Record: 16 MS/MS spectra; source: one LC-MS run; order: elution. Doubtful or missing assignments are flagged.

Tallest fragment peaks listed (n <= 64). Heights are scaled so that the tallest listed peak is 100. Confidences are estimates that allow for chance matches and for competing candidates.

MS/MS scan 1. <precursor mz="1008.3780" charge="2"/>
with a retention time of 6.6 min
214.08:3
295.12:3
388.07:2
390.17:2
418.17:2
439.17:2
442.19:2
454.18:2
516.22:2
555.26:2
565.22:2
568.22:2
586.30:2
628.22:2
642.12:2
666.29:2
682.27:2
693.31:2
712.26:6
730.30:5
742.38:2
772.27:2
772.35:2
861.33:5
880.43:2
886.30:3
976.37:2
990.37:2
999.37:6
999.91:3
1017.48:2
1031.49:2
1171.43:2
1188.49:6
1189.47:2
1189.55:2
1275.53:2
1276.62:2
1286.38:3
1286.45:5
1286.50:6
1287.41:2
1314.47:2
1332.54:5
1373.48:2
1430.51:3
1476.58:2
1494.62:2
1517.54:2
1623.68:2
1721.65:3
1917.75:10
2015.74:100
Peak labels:
y8: 886.30
y12: 1286.45
y13 +S: 1373.48
y14 +G: 1430.51
y15 +S: 1517.54
y17 +FG: 1721.65
y17^2: 861.33
b3 +FM(ox)F: 442.19
y12-H3PO4: 1188.49
y13-H3PO4: 1275.53
y14-H3PO4: 1332.54
y16-H3PO4: 1476.58
y17-H3PO4: 1623.68
b5-H2O: 568.22
b13-H2O: 1314.47
precursor-CH4SO^2: 976.37
precursor-H2O^2: 999.37
precursor: 2015.74
Candidate peptides: {"FM(ox)FGSGSPSSEDSGNNS(ph)GR": 0.55, "FM(ox)FGSGSPSSEDS(ph)GNNSGR": 0.35}
Same sequence; the site is what is uncertain.

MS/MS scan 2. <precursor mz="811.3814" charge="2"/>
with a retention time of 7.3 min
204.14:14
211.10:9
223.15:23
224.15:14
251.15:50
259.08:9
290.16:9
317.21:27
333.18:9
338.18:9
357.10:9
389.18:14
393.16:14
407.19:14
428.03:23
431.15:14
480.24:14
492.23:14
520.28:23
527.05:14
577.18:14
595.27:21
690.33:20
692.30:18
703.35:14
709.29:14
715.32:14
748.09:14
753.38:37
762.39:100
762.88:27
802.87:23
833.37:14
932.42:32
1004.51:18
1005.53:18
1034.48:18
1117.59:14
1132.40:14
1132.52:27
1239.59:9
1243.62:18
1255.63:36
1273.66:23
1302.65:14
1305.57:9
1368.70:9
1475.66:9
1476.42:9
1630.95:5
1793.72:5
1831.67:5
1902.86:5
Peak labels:
y3 +IGK: 317.21
y7: 690.33
y10 +SQV: 1004.51
y11 +L: 1117.59
b2 +HL: 251.15
b3 +S: 338.18
b7: 833.37
b8 +V: 932.42
b12: 1305.57
b14 +IG: 1475.66
y13-H3PO4: 1273.66
b5-H3PO4: 520.28
a2: 223.15
precursor-H3PO4^2: 762.39
precursor-NH3^2: 802.87
Candidate peptides: {"HLSS(ph)LSQVGNSDIGK": 0.85, "HLS(ph)SLSQVGNSDIGK": 0.10}
Same sequence; the site is what is uncertain.

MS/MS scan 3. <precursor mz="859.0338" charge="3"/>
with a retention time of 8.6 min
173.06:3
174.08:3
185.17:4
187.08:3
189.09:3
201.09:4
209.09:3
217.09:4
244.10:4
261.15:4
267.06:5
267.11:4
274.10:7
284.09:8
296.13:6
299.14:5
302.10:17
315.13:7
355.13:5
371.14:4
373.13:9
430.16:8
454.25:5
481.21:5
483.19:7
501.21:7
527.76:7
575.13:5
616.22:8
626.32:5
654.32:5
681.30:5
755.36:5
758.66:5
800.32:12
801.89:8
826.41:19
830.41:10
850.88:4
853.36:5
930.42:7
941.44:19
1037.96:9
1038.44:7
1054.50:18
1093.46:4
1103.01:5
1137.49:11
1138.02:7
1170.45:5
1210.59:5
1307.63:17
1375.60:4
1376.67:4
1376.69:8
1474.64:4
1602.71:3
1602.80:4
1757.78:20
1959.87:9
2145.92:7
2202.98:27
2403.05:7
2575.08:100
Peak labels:
y2 +NK: 261.15
y5 +HVE: 626.32
y6 +E: 755.36
y7 +A: 826.41
y8 +D: 941.44
y9 +I: 1054.50
y9^2: 527.76
y11 +GV: 1210.59
y12 +P: 1307.63
y12^2: 654.32
y13 +S(ph): 1474.64
y15^2 +PE: 850.88
y16 +G: 1757.78
y18 +TT: 1959.87
y19^2 +D: 1037.96
y20 +A: 2145.92
y21 +G: 2202.98
y22^2 +A: 1137.49
y23 +E: 2403.05
b3 +DGE: 302.10
b4 +A: 373.13
b5 +G: 430.16
b7 +AD: 616.22
b22^2: 1093.46
y13-H3PO4: 1376.69
y15-H3PO4: 1602.80
y15-H3PO4^2: 801.89
y16-H3PO4^2: 830.41
b4-H2O: 355.13
b6-H2O: 483.19
b9-H2O: 800.32
b13-H3PO4: 1170.45
a3: 274.10
precursor-NH3^3: 853.36
precursor: 2575.08
int. EA: 201.09
int. EH: 267.11
Candidate peptides: {"DGEAGADTTGPES(ph)PGVIDAEHVENK": 0.99}

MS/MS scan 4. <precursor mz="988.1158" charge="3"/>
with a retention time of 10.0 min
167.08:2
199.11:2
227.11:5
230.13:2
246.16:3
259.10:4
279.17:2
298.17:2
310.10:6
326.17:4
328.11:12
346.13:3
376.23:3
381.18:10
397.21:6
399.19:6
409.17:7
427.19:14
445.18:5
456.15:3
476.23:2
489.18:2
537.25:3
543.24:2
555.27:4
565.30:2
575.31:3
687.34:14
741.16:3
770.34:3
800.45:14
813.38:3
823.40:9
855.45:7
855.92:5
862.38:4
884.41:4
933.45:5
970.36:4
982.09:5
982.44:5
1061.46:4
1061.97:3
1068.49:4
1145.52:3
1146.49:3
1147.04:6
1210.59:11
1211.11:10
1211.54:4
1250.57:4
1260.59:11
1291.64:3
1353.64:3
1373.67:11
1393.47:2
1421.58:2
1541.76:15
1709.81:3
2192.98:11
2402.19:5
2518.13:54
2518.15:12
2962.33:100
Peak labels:
y5: 575.31
y7 +PK: 800.45
y12: 1373.67
y12^2: 687.34
y14 +PA: 1541.76
y16 +PA: 1709.81
y18^2 +SS(ph): 982.44
y20^2 +SA: 1061.46
y21 +A: 2192.98
y24 +PEV: 2518.13
b3 +EES: 346.13
b14: 1421.58
y18-H3PO4^2: 933.45
y24-H3PO4^2: 1210.59
y24-H2O^2: 1250.57
b3-H2O: 328.11
b4-H2O: 427.19
b8-H2O: 823.40
b11-H2O: 1068.49
b23-H3PO4^2: 1145.52
precursor: 2962.33
int. VPE: 326.17
int. PEVA: 397.21
Candidate peptides: {"EESVPEVASASS(ph)PAPAPM(ox)AEEPKAEEVK": 0.60, "EESVPEVASAS(ph)SPAPAPM(ox)AEEPKAEEVK": 0.30}
Same sequence; the site is what is uncertain.

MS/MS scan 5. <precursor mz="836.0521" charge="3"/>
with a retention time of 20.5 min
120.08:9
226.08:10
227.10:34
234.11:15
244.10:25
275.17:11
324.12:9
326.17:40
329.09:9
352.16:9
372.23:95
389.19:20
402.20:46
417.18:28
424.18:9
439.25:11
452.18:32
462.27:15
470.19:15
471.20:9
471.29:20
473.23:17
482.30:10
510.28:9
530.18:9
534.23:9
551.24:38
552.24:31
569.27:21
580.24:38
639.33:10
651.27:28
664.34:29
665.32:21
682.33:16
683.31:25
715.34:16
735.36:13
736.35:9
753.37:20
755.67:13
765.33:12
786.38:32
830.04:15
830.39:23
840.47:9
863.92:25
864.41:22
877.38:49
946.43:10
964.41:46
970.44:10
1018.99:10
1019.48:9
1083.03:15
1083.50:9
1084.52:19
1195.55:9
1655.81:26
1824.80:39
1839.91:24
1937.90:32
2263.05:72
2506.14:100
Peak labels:
y3 +AGK: 275.17
y4 +P: 372.23
y5 +V: 471.29
y17^2: 877.38
y18 +A: 1824.80
y19 +L: 1937.90
y20^2 +V: 1018.99
y21^2 +E: 1083.50
y22 +P: 2263.05
b4: 470.19
b5 +V: 569.27
b6 +L: 682.33
b7 +A: 753.37
y9-H3PO4: 840.47
y11-H3PO4: 1084.52
y17-H3PO4: 1655.81
y18-H3PO4^2: 863.92
y19-H3PO4: 1839.91
y22-H3PO4^2: 1083.03
b2-H2O: 226.08
b3-NH3: 324.12
b4-H2O: 452.18
b5-H2O: 551.24
b5-NH3: 552.24
b6-H2O: 664.34
b6-NH3: 665.32
b7-H2O: 735.36
b7-NH3: 736.35
b9-NH3: 864.41
precursor-H2O^3: 830.04
precursor-NH3^3: 830.39
precursor: 2506.14
int. PE: 227.10
int. PEV: 326.17
Candidate peptides: {"ENPEVLAGAESVQDEGS(ph)DKVPAGK": 0.85}

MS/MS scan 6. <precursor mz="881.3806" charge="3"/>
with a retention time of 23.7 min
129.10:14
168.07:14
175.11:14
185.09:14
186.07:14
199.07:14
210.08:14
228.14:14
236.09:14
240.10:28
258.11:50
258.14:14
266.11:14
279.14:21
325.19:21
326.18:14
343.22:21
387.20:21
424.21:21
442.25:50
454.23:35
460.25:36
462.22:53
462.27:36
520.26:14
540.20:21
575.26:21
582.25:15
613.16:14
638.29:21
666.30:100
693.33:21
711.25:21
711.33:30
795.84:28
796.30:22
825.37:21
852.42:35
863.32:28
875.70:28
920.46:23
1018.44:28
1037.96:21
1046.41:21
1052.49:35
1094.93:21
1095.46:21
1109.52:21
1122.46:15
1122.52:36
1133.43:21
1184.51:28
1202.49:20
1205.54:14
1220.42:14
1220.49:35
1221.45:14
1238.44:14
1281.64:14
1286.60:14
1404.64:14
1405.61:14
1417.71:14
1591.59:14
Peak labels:
y4: 462.22
y6 +GF: 666.30
y9 +NS(ph)V: 1046.41
y10 +S: 1133.43
y11 +S: 1220.49
y20^2: 1094.93
b2 +EQ: 258.11
b4 +PV: 454.23
b6 +QE: 711.33
b7 +N: 825.37
b9 +LN: 1052.49
b10 +G: 1109.52
y2-H2O: 258.14
y11-H3PO4: 1122.52
y11-H2O: 1202.49
y22-NH3^2: 1184.51
b2-H2O: 240.10
b6-H2O: 693.33
b8-H2O: 920.46
b13-H2O: 1404.64
b13-NH3: 1405.61
precursor-NH3^3: 875.70
int. PS: 185.09
int. VQ: 228.14
Candidate peptides: {"EQPVQENLNGPSESSNS(ph)VGFGEEK": 0.65, "EQPVQENLNGPSESS(ph)NSVGFGEEK": 0.20}
Same sequence; the site is what is uncertain.

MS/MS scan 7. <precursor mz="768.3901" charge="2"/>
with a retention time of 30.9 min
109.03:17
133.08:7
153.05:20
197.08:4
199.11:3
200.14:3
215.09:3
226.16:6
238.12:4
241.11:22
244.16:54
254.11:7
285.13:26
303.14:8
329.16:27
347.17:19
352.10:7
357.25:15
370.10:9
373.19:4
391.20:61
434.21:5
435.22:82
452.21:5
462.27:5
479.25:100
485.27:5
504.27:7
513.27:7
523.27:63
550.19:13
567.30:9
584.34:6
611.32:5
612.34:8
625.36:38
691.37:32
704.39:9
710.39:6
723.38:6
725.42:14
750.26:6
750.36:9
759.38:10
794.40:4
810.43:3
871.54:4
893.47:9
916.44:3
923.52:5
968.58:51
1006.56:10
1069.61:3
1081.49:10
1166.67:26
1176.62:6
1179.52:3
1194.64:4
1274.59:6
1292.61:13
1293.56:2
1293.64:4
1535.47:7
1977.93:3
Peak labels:
y2 +PK: 244.16
y3 +I: 357.25
y9: 871.54
y10 +P: 968.58
y11 +T: 1069.61
y12 +P: 1166.67
b3 +STT(ph): 370.10
b12: 1179.52
b13 +I: 1292.61
y2-H2O: 226.16
y13-H3PO4^2: 625.36
b3-H2O: 352.10
b5-H2O: 550.19
b13-H3PO4: 1194.64
b13-H2O: 1274.59
precursor-H2O^2: 759.38
int. PTGSGL: 513.27
Candidate peptides: {"STT(ph)PTPTGSGLVIPK": 0.75, "S(ph)TTPTPTGSGLVIPK": 0.20}
Same sequence; the site is what is uncertain.

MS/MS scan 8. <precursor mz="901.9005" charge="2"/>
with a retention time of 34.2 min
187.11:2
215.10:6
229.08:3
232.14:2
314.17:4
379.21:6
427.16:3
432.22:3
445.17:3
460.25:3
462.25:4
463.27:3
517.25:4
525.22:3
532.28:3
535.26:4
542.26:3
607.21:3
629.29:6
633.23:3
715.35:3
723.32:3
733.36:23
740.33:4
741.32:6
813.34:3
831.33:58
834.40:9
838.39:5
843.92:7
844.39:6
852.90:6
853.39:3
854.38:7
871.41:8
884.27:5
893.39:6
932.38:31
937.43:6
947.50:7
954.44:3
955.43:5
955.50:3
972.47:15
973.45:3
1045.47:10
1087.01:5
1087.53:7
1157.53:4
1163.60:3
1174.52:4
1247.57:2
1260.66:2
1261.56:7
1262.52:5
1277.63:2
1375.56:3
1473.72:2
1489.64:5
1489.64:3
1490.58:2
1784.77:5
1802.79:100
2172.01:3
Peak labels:
y2 +GR: 232.14
y3 +F: 379.21
y5 +SS(ph): 633.23
y7 +PT: 831.33
y8 +T: 932.38
y9 +L: 1045.47
y10 +E: 1174.52
y11 +S: 1261.56
y12 +N: 1375.56
y13 +N: 1489.64
y15^2 +VV: 844.39
b2 +DV: 215.10
b3 +V: 314.17
b5 +NN: 542.26
b6 +S: 629.29
b8 +EL: 871.41
b9 +T: 972.47
y5-H3PO4: 535.26
y7-H3PO4: 733.36
y7-H2O: 813.34
y8-H3PO4: 834.40
y9-H3PO4: 947.50
y12-H3PO4: 1277.63
b5-NH3: 525.22
b7-H2O: 740.33
b8-H2O: 853.39
b8-NH3: 854.38
b9-H2O: 954.44
b9-NH3: 955.43
a2: 187.11
precursor-H3PO4^2: 852.90
precursor-NH3^2: 893.39
precursor: 1802.79
int. NNSE: 445.17
Candidate peptides: {"DVVNNSELTPTSS(ph)FGR": 0.50, "DVVNNSELTPTS(ph)SFGR": 0.40, "DVVNNSELTPT(ph)SSFGR": 0.05}
Same sequence; the site is what is uncertain.

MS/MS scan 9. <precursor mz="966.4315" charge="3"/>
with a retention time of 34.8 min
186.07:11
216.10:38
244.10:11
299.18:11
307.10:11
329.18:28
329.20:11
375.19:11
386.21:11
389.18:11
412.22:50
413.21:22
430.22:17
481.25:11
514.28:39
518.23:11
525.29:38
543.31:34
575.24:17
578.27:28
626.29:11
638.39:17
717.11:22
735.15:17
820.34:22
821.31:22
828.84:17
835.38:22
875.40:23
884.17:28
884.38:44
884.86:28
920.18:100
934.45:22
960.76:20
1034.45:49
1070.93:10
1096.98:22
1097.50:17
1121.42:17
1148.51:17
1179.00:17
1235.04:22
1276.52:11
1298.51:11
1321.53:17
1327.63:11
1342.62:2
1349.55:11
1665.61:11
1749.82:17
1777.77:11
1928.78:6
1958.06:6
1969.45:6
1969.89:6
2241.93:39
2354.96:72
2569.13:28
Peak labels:
y5: 578.27
y9: 1034.45
y10 +N: 1148.51
y14^2: 820.34
y16^2 +GA: 884.38
y19^2 +EED: 1070.93
y20 +T: 2241.93
y21 +L: 2354.96
y23 +TI: 2569.13
b2 +TN: 216.10
b3 +I: 329.18
b5 +TI: 543.31
b16: 1749.82
b16^2: 875.40
y5-CH4SO: 514.28
y16-H3PO4^2: 835.38
y23-NH3^2: 1276.52
b4-H2O: 412.22
b4-NH3: 413.21
b6-H2O: 638.39
b13-H3PO4: 1327.63
precursor-NH3^3: 960.76
int. DGA: 244.10
Candidate peptides: {"TNITILTEEDGAS(ph)PARNPPM(ox)DAM(ox)NAR": 0.90}

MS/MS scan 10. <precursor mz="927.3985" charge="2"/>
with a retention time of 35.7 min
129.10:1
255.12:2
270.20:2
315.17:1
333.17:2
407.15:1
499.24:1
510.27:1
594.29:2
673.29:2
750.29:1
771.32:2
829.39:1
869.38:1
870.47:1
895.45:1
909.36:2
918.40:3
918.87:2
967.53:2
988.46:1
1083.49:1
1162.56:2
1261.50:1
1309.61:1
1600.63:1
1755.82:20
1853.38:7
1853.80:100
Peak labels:
y5: 594.29
y9: 1083.49
b2 +RL: 270.20
b6: 771.32
y3-H2O: 315.17
b5-H3PO4: 510.27
b11-H3PO4: 1309.61
precursor-H2O^2: 918.40
precursor: 1853.80
Candidate peptides: {"RLS(ph)NGYLC(cam)SEFNEGK": 0.85}

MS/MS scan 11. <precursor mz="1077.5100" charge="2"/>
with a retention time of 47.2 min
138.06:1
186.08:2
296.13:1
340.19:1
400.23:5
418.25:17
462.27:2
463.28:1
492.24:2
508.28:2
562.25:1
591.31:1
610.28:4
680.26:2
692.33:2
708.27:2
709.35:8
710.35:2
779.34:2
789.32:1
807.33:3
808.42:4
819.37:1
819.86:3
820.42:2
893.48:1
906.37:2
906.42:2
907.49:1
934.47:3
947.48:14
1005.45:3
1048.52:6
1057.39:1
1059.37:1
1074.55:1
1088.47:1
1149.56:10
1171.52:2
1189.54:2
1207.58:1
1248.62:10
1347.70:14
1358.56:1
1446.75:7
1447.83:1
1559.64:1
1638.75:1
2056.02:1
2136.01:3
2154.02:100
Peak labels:
y5: 591.31
y6 +T: 692.33
y9 +PGT: 947.48
y10 +T: 1048.52
y11 +T: 1149.56
y12 +V: 1248.62
y13 +V: 1347.70
y14 +V: 1446.75
y17^2 +PEL: 893.48
b6: 708.27
b7 +V: 807.33
b9 +VV: 1005.45
b11 +TT: 1207.58
b6-H3PO4: 610.28
b7-H3PO4: 709.35
b7-H2O: 789.32
b8-H3PO4: 808.42
b9-H3PO4: 907.49
b11-H2O: 1189.54
a7: 779.34
precursor: 2154.02
Candidate peptides: {"SNS(ph)PELVVVTTPGTTVSEEK": 0.50, "S(ph)NSPELVVVTTPGTTVSEEK": 0.35}
Same sequence; the site is what is uncertain.

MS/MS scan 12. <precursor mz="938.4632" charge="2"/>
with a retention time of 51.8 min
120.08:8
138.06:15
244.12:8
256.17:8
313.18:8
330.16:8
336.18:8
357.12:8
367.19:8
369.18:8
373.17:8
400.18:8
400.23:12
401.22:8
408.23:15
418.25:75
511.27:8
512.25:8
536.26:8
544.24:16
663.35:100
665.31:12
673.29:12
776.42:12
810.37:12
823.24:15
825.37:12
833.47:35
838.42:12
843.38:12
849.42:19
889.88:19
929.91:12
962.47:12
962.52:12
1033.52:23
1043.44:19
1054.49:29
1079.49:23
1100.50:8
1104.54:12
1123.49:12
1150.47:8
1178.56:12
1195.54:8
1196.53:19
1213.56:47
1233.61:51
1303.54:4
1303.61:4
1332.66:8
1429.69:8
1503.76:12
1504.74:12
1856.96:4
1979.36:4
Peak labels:
y3 +FNK: 408.23
y6 +PGT: 663.35
y7 +L: 776.42
y8 +G: 833.47
y10 +AE: 1033.52
y12 +EA: 1233.61
y13 +V: 1332.66
y15 +GN: 1503.76
b3 +GSV: 244.12
b4 +E: 373.17
b6 +GN: 544.24
b9 +VEA: 843.38
b11 +AE: 1043.44
b12 +G: 1100.50
b13 +L: 1213.56
y14-NH3: 1429.69
b9-H2O: 825.37
b13-H2O: 1195.54
b13-NH3: 1196.53
int. VEGN: 400.18
imm. F: 120.08
Candidate peptides: {"GSVEGNVEAAEGLPGTFNK": 0.90}

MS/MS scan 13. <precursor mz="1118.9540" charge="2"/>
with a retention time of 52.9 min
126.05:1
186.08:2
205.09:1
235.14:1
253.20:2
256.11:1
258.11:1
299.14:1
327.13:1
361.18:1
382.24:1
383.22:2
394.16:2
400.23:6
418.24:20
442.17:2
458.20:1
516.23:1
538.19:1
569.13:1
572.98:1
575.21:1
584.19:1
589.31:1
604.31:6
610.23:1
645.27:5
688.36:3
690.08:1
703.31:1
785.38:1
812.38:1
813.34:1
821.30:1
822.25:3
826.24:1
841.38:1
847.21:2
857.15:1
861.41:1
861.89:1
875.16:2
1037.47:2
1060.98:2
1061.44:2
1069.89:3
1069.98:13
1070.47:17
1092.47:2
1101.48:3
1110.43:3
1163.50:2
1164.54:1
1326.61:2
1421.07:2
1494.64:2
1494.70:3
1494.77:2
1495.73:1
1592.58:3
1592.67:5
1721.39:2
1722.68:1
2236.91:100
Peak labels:
y5: 688.36
y13: 1592.67
b6: 645.27
b8 +PA: 813.34
y6-H2O: 785.38
y10-H3PO4: 1163.50
y11-H3PO4: 1326.61
y13-H3PO4: 1494.70
b4-H2O: 442.17
precursor-H3PO4^2: 1069.98
precursor-NH3^2: 1110.43
precursor: 2236.91
Candidate peptides: {"WGDTANPAYGSFS(ph)DHQFTR": 0.35, "WGDTANPAYGS(ph)FSDHQFTR": 0.25}
Same sequence; the site is what is uncertain.

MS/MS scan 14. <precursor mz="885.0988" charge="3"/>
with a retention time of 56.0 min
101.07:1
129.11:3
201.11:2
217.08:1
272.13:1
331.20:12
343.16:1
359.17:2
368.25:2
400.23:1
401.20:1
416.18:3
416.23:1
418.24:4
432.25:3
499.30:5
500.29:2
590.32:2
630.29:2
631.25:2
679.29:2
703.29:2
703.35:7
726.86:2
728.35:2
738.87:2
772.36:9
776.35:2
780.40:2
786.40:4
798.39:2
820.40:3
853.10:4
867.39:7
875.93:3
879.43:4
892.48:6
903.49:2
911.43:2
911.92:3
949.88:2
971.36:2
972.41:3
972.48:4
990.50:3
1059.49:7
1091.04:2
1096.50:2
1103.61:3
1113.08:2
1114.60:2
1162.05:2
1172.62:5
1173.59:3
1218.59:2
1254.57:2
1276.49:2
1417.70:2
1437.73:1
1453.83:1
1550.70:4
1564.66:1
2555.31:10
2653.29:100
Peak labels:
y3 +PSK: 331.20
y4 +T: 432.25
y6 +SA: 590.32
y9 +ALE: 903.49
y10 +S: 990.50
y11 +I: 1103.61
y14 +QAD: 1417.70
y17^2 +PLR: 892.48
b7: 703.35
b14: 1550.70
b17^2 +ISA: 911.43
b22^2: 1162.05
y21-H2O^2: 1096.50
b8-H3PO4: 772.36
b11-H2O: 1218.59
b14-H3PO4^2: 726.86
b16-NH3^2: 867.39
b22-H3PO4^2: 1113.08
precursor-NH3^3: 879.43
precursor: 2653.29
int. SALE: 401.20
Candidate peptides: {"RSSLGSDS(ph)PLRQADISALESATPSK": 0.85}

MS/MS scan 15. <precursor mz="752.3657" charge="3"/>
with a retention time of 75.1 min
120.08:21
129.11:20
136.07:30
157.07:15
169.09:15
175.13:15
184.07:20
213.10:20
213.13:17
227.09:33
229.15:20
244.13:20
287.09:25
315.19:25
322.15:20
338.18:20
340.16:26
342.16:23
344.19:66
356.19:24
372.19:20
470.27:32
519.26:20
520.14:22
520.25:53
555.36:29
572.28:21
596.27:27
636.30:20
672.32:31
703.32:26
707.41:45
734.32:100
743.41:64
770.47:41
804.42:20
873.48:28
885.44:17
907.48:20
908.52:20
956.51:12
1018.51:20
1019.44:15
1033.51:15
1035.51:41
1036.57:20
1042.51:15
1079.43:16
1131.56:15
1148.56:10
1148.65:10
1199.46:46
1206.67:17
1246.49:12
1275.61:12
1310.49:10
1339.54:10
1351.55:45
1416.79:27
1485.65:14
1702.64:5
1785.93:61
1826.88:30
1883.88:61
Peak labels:
y5: 555.36
y8 +GGT: 770.47
y10 +EH: 1036.57
y12 +GL: 1206.67
y14 +PL: 1416.79
y17^2 +ADS(ph): 885.44
y18 +G: 1826.88
y19 +G: 1883.88
b5: 372.19
b16: 1485.65
y15-H3PO4^2: 743.41
y19-H3PO4: 1785.93
y21-H2O^2: 1018.51
b3-H2O: 184.07
b16-H2O^2: 734.32
a5: 344.19
Candidate peptides: {"SGGGLGGADS(ph)PLGLEHGGTPLGIR": 0.90}

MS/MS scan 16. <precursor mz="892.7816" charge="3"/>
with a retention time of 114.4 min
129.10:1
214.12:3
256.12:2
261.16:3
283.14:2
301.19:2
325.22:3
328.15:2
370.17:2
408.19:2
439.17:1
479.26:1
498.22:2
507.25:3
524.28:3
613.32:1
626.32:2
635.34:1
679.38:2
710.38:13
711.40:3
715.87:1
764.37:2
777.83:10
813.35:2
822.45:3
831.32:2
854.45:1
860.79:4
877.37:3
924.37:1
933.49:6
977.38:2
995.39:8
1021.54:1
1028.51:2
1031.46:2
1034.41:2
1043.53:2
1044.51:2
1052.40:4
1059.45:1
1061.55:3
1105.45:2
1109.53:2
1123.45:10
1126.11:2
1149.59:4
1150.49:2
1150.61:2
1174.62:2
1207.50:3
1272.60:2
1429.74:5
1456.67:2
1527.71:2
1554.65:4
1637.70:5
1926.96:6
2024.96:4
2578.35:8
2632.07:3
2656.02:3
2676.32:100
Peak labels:
y3 +GGK: 261.16
y6 +RYV: 679.38
y10: 1031.46
y12 +LQ: 1272.60
y15 +PGT: 1527.71
y15^2: 764.37
y20: 2024.96
b3 +GGV: 214.12
b6 +NPV: 524.28
b11: 1021.54
b12 +Q: 1149.59
y1-H2O: 129.10
y10-H3PO4: 933.49
y11-H3PO4: 1061.55
y12-H3PO4: 1174.62
y15-H3PO4: 1429.74
y20-H3PO4: 1926.96
y23-H3PO4^2: 1126.11
b5-NH3: 408.19
b6-NH3: 507.25
b7-NH3: 635.34
precursor: 2676.32
Candidate peptides: {"GGVNPVKPGTNQPGTLQGGGT(ph)RYVGGK": 0.90}

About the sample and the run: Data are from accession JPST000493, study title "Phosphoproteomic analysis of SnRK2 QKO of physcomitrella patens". Phosphopeptide analysis by LC-MS/MS on a TripleTOF 5600; identification with Mascot and label-free quantification with Skyline. Experimental condition: organism: Physcomitrella patens. Protease: trypsin. Measurements were performed with TripleTOF 5600 as the instrument.